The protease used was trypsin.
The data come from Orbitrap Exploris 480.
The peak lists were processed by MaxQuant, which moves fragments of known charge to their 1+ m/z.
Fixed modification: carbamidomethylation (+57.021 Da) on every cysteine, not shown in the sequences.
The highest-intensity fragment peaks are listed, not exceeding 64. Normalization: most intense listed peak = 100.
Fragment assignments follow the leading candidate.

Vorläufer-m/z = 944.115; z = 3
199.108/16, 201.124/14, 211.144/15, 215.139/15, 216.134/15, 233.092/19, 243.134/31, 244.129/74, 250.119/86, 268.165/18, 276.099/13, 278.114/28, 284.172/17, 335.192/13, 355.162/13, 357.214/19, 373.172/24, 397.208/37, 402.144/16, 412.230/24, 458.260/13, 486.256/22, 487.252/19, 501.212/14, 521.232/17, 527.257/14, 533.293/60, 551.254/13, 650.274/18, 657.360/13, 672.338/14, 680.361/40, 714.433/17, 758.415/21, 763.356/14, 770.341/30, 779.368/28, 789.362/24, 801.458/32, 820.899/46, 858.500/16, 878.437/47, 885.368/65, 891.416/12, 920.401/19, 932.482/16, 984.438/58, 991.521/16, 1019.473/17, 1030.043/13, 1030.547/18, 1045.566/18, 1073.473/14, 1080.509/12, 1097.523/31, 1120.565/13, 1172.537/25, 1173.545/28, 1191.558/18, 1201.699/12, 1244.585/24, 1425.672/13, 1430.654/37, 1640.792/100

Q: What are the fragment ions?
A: [(284.17, "y2 +HK"), (412.23, "y4 +GA"), (527.26, "y5 +D"), (770.34, "y7 +NE"), (885.37, "y8 +N[+0.9840]"), (984.44, "y9 +V"), (1097.52, "y10 +L"), (1244.59, "y11 +F"), (1430.65, "y13 +GE"), (1640.79, "y15 +PI"), (820.90, "y15++"), (244.13, "b3 +SGV"), (357.21, "b4 +L"), (486.26, "b5 +E"), (672.34, "b6 +W"), (1073.47, "b10-H2O"), (1172.54, "b11-H2O"), (216.13, "a3"), (458.26, "a5"), (201.12, "TV internal"), (211.14, "PI internal"), (215.14, "LE-CO internal"), (243.13, "LE internal"), (268.17, "PIG internal"), (397.21, "PIGE internal"), (657.36, "PIGEFL internal"), (1173.55, "b11-H2O isotope")]

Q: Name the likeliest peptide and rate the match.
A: SGVLEWCTGTVPIGEFLVN[+0.9840]NEDGAHK
Match probability: 0.95

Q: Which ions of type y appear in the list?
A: y2, y4, y5, y7, y8, y9, y10, y11, y13 and y15.

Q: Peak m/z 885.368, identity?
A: m/z 885.368, ion y8, the last 8 residues (NNEDGAHK), charge 1+.